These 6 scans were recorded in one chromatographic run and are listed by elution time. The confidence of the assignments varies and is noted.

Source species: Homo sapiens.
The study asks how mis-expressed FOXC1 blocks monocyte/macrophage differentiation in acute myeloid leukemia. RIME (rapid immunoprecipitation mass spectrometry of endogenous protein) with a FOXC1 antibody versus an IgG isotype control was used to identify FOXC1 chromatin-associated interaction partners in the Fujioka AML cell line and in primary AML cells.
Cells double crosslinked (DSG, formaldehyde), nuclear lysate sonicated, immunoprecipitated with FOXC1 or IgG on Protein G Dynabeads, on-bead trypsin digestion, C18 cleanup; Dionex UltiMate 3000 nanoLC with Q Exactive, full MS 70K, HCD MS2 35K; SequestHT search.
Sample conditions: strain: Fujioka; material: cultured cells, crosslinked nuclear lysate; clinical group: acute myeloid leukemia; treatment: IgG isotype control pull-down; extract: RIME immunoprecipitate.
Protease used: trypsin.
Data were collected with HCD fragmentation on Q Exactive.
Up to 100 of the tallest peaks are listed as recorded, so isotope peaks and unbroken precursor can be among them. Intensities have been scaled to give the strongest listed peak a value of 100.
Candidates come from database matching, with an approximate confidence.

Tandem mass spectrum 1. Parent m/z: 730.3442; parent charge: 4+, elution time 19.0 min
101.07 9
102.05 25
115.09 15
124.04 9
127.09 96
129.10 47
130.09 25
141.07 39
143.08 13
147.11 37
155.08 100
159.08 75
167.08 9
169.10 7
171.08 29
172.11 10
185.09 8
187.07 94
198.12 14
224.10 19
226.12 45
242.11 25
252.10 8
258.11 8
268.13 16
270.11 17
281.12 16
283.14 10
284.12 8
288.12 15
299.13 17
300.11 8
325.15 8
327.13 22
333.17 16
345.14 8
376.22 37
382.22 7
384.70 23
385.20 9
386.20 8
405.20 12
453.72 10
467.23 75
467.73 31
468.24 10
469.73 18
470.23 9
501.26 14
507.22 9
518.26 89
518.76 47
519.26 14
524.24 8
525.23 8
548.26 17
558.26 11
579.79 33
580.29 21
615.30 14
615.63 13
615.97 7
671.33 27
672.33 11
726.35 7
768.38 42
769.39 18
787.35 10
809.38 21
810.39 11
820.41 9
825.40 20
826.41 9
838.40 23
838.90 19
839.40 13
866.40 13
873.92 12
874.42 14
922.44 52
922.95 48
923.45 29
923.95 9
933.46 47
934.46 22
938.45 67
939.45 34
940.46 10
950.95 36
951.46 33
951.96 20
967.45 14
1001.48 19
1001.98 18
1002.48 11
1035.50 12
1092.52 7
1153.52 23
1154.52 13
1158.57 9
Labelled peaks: [(147.11, "y1"), (376.22, "y4"), (548.26, "y6"), (820.41, "y9"), (933.46, "y10"), (467.23, "y10^2"), (1158.57, "y13"), (579.79, "y13^2"), (922.44, "y20^2"), (615.30, "y20^3"), (950.95, "y21^2"), (155.08, "b2"), (242.11, "b3"), (299.13, "b4"), (524.24, "b6"), (129.10, "y1-H2O"), (130.09, "y1-NH3"), (224.10, "b3-H2O"), (281.12, "b4-H2O"), (507.22, "b6-NH3"), (127.09, "a2"), (226.12, "internal PGA"), (258.11, "internal P[Oxidation]GS"), (268.13, "internal GPP[Oxidation]"), (283.14, "internal GPQ"), (284.12, "internal P[Oxidation]GP[Oxidation]"), (325.15, "internal P[Oxidation]GGP"), (345.14, "internal DTGA"), (386.20, "internal P[Oxidation]GSK"), (101.07, "imm Q"), (102.05, "imm E"), (467.73, "y10^2 isotope"), (468.24, "y10^2 2nd isotope"), (580.29, "y13^2 isotope"), (615.63, "y20^3 isotope"), (615.97, "y20^3 2nd isotope"), (922.95, "y20^2 isotope"), (923.45, "y20^2 2nd isotope"), (923.95, "y20^2 3rd isotope"), (934.46, "y10 isotope"), (951.46, "y21^2 isotope"), (951.96, "y21^2 2nd isotope")]
Match: GPSGPQGP[Oxidation]GGPP[Oxidation]GP[Oxidation]KGNSGEPGAP[Oxidation]GSKGDTGAK, uncertain; or GPSGPQGP[Oxidation]GGPP[Oxidation]GPKGNSGEP[Oxidation]GAP[Oxidation]GSKGDTGAK, outside chance

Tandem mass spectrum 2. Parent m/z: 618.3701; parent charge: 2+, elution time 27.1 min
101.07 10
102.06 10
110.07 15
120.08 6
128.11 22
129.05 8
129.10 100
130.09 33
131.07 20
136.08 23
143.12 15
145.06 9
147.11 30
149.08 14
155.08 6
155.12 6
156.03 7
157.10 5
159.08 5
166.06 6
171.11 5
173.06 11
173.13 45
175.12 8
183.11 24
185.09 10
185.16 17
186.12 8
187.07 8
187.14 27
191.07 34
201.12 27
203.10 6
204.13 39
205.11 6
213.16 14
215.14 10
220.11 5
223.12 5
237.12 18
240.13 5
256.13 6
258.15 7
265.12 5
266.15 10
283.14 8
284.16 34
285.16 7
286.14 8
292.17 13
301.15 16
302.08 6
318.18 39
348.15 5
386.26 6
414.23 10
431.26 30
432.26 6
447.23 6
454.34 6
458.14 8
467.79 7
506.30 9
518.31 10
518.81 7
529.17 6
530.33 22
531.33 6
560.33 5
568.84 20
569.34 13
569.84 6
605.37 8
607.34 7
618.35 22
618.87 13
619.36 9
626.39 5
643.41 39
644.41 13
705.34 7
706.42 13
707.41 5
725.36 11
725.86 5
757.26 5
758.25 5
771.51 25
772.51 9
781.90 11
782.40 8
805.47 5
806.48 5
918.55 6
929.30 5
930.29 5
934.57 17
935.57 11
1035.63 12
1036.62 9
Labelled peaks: [(147.11, "y1"), (204.13, "y2"), (318.18, "y3"), (431.26, "y4"), (530.33, "y5"), (643.41, "y6"), (771.51, "y7"), (386.26, "y7^2"), (934.57, "y8"), (467.79, "y8^2"), (1035.63, "y9"), (518.31, "y9^2"), (568.84, "y10^2"), (201.12, "b2"), (805.47, "b7"), (129.10, "y1-H2O"), (130.09, "y1-NH3"), (186.12, "y2-H2O"), (301.15, "y3-NH3"), (414.23, "y4-NH3"), (626.39, "y6-NH3"), (560.33, "y10-NH3^2"), (183.11, "b2-H2O"), (284.16, "b3-H2O"), (447.23, "b4-H2O"), (173.13, "a2"), (185.09, "internal TT-H2O"), (185.16, "internal LV-CO"), (203.10, "internal TT"), (213.16, "internal LV"), (237.12, "internal TY-CO"), (265.12, "internal TY"), (292.17, "internal YK"), (454.34, "internal KLVI"), (506.30, "internal TYKL"), (136.08, "imm Y"), (285.16, "b3-H2O isotope"), (518.81, "y9^2 isotope"), (531.33, "y5 isotope"), (569.34, "y10^2 isotope"), (569.84, "y10^2 2nd isotope"), (644.41, "y6 isotope"), (772.51, "y7 isotope"), (806.48, "b7 isotope"), (935.57, "y8 isotope")]
Match: VTTYKLVINGK, secure

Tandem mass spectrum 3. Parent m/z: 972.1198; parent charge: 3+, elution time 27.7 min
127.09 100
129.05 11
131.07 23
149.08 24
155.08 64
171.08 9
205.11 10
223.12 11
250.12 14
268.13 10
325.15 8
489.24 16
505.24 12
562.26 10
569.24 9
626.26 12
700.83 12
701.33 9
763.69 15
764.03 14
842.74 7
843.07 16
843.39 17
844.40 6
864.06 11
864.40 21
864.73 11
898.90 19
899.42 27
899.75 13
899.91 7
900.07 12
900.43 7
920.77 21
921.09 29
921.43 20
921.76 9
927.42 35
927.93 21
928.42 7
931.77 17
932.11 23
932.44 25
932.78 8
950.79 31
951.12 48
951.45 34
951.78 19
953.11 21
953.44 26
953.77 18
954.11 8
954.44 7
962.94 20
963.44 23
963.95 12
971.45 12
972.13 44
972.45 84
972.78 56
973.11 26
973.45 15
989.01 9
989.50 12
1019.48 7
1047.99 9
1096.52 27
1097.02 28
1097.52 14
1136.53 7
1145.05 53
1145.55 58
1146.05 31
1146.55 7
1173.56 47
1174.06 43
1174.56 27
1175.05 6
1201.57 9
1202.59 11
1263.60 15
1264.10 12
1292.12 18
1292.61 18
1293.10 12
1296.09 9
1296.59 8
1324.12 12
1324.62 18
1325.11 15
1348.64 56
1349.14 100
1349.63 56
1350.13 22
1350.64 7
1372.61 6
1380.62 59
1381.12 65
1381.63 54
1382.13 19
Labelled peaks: [(489.24, "y5"), (843.39, "y9"), (700.83, "y15^2"), (898.90, "y19^2"), (927.42, "y20^2"), (962.94, "y21^2"), (1019.48, "y22^2"), (1047.99, "y23^2"), (1096.52, "y24^2"), (1145.05, "y25^2"), (1173.56, "y26^2"), (1324.12, "y29^2"), (953.11, "y31^3"), (155.08, "b2"), (268.13, "b3"), (325.15, "b4"), (569.24, "b6"), (626.26, "b7"), (1136.53, "y25-NH3^2"), (250.12, "b3-H2O"), (899.42, "b20-NH3^2"), (127.09, "a2"), (171.08, "internal P[Oxidation]G"), (701.33, "y15^2 isotope"), (844.40, "y9 isotope"), (927.93, "y20^2 isotope"), (928.42, "y20^2 2nd isotope"), (953.44, "y31^3 isotope"), (953.77, "y31^3 2nd isotope"), (954.11, "y31^3 3rd isotope"), (963.44, "y21^2 isotope"), (963.95, "y21^2 2nd isotope"), (1097.02, "y24^2 isotope"), (1097.52, "y24^2 2nd isotope"), (1145.55, "y25^2 isotope"), (1146.05, "y25^2 2nd isotope"), (1146.55, "y25^2 3rd isotope"), (1174.06, "y26^2 isotope"), (1174.56, "y26^2 2nd isotope"), (1324.62, "y29^2 isotope"), (1325.11, "y29^2 2nd isotope")]
Match: GPP[Oxidation]GP[Oxidation]MGPPGLAGPP[Oxidation]GESGREGAPGAEGSP[Oxidation]GR, uncertain; or GPP[Oxidation]GPM[Oxidation]GPPGLAGPP[Oxidation]GESGREGAPGAEGSP[Oxidation]GR, outside chance

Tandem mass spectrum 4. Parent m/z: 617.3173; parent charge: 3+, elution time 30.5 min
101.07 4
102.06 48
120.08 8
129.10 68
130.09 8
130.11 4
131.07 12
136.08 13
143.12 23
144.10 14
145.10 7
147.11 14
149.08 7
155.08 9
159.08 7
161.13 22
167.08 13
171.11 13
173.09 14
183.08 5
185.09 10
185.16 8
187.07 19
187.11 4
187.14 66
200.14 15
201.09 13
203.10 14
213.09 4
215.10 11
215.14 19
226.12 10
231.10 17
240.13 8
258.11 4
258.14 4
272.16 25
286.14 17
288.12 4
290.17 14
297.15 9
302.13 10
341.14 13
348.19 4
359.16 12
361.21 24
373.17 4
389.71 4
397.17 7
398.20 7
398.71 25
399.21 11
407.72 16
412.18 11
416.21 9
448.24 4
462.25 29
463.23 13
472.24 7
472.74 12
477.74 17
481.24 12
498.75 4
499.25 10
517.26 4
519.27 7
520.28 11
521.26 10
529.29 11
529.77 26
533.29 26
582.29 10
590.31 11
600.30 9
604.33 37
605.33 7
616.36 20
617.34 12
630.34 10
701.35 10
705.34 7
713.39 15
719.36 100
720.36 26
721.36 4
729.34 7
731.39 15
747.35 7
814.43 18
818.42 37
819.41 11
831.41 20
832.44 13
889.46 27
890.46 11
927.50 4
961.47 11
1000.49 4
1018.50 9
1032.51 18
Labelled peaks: [(147.11, "y1"), (290.17, "y2"), (361.21, "y3"), (462.25, "y4"), (533.29, "y5"), (604.33, "y6"), (719.36, "y7"), (818.42, "y8"), (889.46, "y9"), (1018.50, "y10"), (215.14, "b2"), (529.29, "b5"), (630.34, "b6"), (731.39, "b7"), (832.44, "b8"), (961.47, "b9"), (481.24, "b9^2"), (1032.51, "b10"), (129.10, "y1-H2O"), (130.09, "y1-NH3"), (272.16, "y2-H2O"), (258.14, "y5-H2O^2"), (701.35, "y7-H2O"), (1000.49, "y10-H2O"), (713.39, "b7-H2O"), (814.43, "b8-H2O"), (407.72, "b8-H2O^2"), (472.24, "b9-H2O^2"), (187.14, "a2"), (143.12, "internal AV-CO"), (145.10, "internal AT-CO"), (155.08, "internal AT-H2O"), (159.08, "internal GE-CO"), (171.11, "internal AV"), (173.09, "internal AT"), (183.08, "internal EA-H2O"), (185.09, "internal TT-H2O"), (187.07, "internal GE"), (187.11, "internal VD-CO"), (201.09, "internal EA"), (203.10, "internal TT"), (213.09, "internal ET-H2O"), (215.10, "internal VD"), (231.10, "internal ET"), (258.11, "internal DAA"), (286.14, "internal AVD"), (288.12, "internal GET"), (302.13, "internal TEA"), (359.16, "internal DAAT"), (416.21, "internal KGET"), (102.06, "imm E"), (130.11, "y1-H2O isotope"), (605.33, "y6 isotope"), (720.36, "y7 isotope"), (721.36, "y7 2nd isotope"), (890.46, "y9 isotope")]
Match: TLKGETTTEAVDAATAE[Methyl]K, probable

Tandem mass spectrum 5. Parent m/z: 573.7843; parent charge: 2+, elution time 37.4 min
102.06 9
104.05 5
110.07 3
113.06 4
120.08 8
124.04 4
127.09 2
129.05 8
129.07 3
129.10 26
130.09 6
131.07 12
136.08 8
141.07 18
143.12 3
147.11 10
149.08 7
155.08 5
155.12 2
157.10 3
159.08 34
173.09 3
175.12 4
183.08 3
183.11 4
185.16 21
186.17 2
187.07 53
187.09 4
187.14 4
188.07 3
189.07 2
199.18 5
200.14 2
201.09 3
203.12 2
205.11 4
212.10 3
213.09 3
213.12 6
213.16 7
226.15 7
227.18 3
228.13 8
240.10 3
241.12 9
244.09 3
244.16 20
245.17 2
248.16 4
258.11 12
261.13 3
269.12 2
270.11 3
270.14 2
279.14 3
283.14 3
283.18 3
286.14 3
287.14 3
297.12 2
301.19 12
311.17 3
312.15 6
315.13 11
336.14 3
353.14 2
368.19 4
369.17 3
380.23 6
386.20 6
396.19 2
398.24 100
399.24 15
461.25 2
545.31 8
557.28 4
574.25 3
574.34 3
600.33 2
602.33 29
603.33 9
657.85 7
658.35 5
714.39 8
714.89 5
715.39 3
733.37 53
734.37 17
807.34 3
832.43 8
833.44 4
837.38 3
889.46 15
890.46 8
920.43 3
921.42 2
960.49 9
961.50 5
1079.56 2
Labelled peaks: [(147.11, "y1"), (244.16, "y2"), (301.19, "y3"), (398.24, "y4"), (545.31, "y5"), (602.33, "y6"), (733.37, "y7"), (832.43, "y8"), (889.46, "y9"), (960.49, "y10"), (187.07, "b2"), (258.11, "b3"), (315.13, "b4"), (129.10, "y1-H2O"), (130.09, "y1-NH3"), (226.15, "y2-H2O"), (283.18, "y3-H2O"), (380.23, "y4-H2O"), (240.10, "b3-H2O"), (297.12, "b4-H2O"), (396.19, "b5-H2O"), (159.08, "a2"), (287.14, "a4"), (127.09, "internal PG-CO"), (129.07, "internal AG"), (155.08, "internal PG"), (157.10, "internal GV"), (173.09, "internal Q[Deamidated]A-CO"), (189.07, "internal MG"), (201.09, "internal Q[Deamidated]A"), (228.13, "internal AGV"), (336.14, "internal MGF"), (104.05, "imm M"), (120.08, "imm F"), (188.07, "b2 isotope"), (245.17, "y2 isotope"), (399.24, "y4 isotope"), (603.33, "y6 isotope"), (734.37, "y7 isotope"), (890.46, "y9 isotope"), (961.50, "y10 isotope")]
Match: GQ[Deamidated]AGVMGFPGPK, secure

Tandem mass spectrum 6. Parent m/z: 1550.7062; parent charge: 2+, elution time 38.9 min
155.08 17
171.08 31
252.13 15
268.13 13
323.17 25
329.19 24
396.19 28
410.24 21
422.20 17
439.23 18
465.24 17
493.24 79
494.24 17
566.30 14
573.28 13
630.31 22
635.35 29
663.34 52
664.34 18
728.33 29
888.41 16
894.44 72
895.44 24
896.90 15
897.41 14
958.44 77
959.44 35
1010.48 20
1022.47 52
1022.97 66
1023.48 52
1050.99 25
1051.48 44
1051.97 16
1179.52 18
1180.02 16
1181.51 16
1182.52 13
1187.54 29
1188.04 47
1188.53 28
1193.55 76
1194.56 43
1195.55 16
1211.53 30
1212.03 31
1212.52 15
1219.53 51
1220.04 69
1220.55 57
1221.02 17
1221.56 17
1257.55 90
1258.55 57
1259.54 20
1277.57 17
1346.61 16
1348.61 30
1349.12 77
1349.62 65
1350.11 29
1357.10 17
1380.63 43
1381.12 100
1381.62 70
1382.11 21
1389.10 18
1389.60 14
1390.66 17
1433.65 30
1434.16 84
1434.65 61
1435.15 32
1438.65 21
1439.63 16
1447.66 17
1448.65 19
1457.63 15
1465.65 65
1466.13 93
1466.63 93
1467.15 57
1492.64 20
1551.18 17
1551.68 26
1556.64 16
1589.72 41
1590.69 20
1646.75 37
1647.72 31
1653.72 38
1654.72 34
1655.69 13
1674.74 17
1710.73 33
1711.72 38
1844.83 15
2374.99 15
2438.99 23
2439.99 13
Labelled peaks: [(329.19, "y3"), (573.28, "y5"), (630.31, "y6"), (958.44, "y10"), (1257.55, "y13"), (1653.72, "y17"), (1710.73, "y18"), (1219.53, "y25^2"), (1380.63, "y29^2"), (1465.65, "y31^2"), (663.34, "b8"), (1390.66, "b15"), (566.30, "y6-CH4SO"), (894.44, "y10-CH4SO"), (1023.48, "y11-CH4SO"), (1193.55, "y13-CH4SO"), (1589.72, "y17-CH4SO"), (1187.54, "y25-CH4SO^2"), (1348.61, "y29-CH4SO^2"), (1433.65, "y31-CH4SO^2"), (323.17, "b4-H2O"), (635.35, "a8"), (252.13, "internal GPP"), (268.13, "internal P[Oxidation]GP"), (396.19, "internal P[Oxidation]GPQ"), (422.20, "internal P[Oxidation]GPPG"), (493.24, "internal P[Oxidation]GPPGA"), (494.24, "internal P[Oxidation]GPPGA isotope"), (895.44, "y10-CH4SO isotope"), (959.44, "y10 isotope"), (1188.04, "y25-CH4SO^2 isotope"), (1188.53, "y25-CH4SO^2 2nd isotope"), (1194.56, "y13-CH4SO isotope"), (1220.04, "y25^2 isotope"), (1220.55, "y25^2 2nd isotope"), (1258.55, "y13 isotope"), (1349.12, "y29-CH4SO^2 isotope"), (1349.62, "y29-CH4SO^2 2nd isotope"), (1350.11, "y29-CH4SO^2 3rd isotope"), (1381.12, "y29^2 isotope"), (1381.62, "y29^2 2nd isotope"), (1382.11, "y29^2 3rd isotope"), (1434.16, "y31-CH4SO^2 isotope"), (1434.65, "y31-CH4SO^2 2nd isotope"), (1435.15, "y31-CH4SO^2 3rd isotope"), (1654.72, "y17 isotope"), (1711.72, "y18 isotope")]
Match: GLP[Oxidation]GPPGAP[Oxidation]GPQGFQGPP[Oxidation]GEP[Oxidation]GEP[Oxidation]GASGPM[Oxidation]GPR, outside chance; or GLP[Oxidation]GPPGAP[Oxidation]GPQGFQGPP[Oxidation]GEP[Oxidation]GEP[Oxidation]GASGP[Oxidation]MGPR, outside chance